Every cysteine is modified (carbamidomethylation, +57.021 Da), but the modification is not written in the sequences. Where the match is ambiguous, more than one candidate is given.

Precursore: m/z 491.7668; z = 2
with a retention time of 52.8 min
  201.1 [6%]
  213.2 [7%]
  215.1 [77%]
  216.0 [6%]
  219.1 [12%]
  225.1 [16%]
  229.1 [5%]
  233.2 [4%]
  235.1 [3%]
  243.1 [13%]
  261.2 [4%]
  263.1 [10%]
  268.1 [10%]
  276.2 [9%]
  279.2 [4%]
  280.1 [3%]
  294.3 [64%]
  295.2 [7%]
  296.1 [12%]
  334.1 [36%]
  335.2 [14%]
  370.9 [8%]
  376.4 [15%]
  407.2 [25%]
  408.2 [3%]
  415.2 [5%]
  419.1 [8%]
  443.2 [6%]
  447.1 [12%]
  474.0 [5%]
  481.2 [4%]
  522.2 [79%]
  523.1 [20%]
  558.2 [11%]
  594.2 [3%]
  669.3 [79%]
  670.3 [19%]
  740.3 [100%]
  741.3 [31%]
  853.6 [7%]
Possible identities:
1. ELAFDIFK: 99%
Mods: none; Formula: C48H71N9O13; Monoisotopic mass: 981.5171 Da; Explained intensity: 74%; Bonds covered: 5 of 7; Species: Bacillus subtilis
Identified fragments: 294.3 is y2; 407.2 is y3; 522.2 is y4; 669.3 is y5; 740.3 is y6; 243.1 is b2; 276.2 is y2-H2O; 225.1 is b2-H2O; 296.1 is b3-H2O; 443.2 is b4-H2O; 558.2 is b5-H2O; 215.1 is a2; 408.2 is y3 M+1; 523.1 is y4 M+1; 670.3 is y5 M+1; 741.3 is y6 M+1

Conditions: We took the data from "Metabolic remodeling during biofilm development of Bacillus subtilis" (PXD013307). Sample organism: Bacillus subtilis subsp. subtilis NCIB 3610 = ATCC 6051 = DSM 10. The proteins had been digested by trypsin. Fragmentation technique: HCD. Fragment masses are of low resolution, good to about 0.5 m/z.